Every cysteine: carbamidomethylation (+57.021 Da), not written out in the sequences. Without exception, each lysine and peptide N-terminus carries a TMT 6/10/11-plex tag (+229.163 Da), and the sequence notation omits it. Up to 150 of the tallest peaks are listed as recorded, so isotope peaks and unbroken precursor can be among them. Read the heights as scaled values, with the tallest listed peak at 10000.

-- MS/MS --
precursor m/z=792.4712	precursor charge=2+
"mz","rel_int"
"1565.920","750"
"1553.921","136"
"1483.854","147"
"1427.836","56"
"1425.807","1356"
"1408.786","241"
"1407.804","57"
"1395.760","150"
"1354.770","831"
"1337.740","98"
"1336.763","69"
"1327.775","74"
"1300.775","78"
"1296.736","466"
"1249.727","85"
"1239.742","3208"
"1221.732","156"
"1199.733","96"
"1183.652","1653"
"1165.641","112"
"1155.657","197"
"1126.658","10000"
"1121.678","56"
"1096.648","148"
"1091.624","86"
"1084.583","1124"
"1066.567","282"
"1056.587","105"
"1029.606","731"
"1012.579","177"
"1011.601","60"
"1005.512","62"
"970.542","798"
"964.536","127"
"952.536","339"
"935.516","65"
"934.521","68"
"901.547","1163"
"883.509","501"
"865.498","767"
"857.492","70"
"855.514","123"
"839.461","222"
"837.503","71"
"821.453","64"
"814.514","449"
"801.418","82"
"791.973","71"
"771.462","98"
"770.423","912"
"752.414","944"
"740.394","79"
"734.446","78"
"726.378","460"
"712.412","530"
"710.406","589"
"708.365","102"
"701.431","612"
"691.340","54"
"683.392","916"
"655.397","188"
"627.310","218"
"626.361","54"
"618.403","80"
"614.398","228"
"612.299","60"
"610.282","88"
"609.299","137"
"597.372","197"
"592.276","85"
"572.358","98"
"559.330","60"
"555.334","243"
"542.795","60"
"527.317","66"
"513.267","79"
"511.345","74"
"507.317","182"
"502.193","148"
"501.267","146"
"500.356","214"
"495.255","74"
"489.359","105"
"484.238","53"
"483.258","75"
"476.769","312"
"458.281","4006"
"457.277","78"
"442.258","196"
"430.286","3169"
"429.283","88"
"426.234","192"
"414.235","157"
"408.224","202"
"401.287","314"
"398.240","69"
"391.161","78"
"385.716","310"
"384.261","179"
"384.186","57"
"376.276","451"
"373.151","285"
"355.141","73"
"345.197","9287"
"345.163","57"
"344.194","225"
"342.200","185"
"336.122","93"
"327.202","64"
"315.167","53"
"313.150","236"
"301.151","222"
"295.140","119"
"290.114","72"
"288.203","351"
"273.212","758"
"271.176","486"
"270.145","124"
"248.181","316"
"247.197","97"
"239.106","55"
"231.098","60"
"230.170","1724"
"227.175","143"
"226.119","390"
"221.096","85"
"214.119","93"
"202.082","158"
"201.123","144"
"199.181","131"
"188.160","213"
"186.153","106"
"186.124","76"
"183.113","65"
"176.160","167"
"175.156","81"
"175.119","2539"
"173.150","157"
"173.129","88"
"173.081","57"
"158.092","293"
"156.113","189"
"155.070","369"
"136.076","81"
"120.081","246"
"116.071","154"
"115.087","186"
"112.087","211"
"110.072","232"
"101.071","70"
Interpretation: DIPQSLSNVILR
Match probability: 99%
Precursor mass error: +2.1 ppm | Share of listed intensity explained: 77% | Order not shown by the fragments: none
Marked peaks:
101.071,imm Q
112.087,imm R-NH3
158.092,y1-NH3
173.129,SL-CO internal
175.119,y1
183.113,SL-H2O internal
186.124,NV-CO internal
199.181,IL-CO internal
201.123,SL internal
202.082,SN internal
214.119,NV internal
226.119,PQ internal
227.175,IL internal
230.170,intact tag
271.176,y2-NH3
288.203,y2
295.140,PQS-H2O internal
301.151,SNV internal
313.150,PQS internal
315.167,LSN internal
327.202,NVI internal
345.197,b1
384.261,y3-NH3
401.287,y3
414.235,LSNV internal
426.234,IPQS internal
430.286,a2
458.281,b2
500.356,y4
513.267,PQSLS internal
555.334,b3
597.372,y5-NH3
614.398,y5
627.310,PQSLSN internal
655.397,a4
683.392,b4
701.431,y6
752.414,b5-H2O
770.423,b5
814.514,y7
855.514,a6
865.498,b6-H2O
883.509,b6
901.547,y8
952.536,b7-H2O
970.542,b7
1011.601,y9-H2O
1012.579,y9-NH3
1029.606,y9
1056.587,a8
1066.567,b8-H2O
1084.583,b8
1126.658,y10
1155.657,a9
1165.641,b9-H2O
1183.652,b9
1221.732,y11-H2O
1239.742,y11
1296.736,b10

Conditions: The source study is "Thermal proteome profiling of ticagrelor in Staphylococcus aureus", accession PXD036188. The sample was taken from Staphylococcus aureus. The sample: tmt mix: ticagrelor doses and temperatures (2D thermal proteome profiling). The proteins underwent trypsin digestion. Spectrometer: Q Exactive.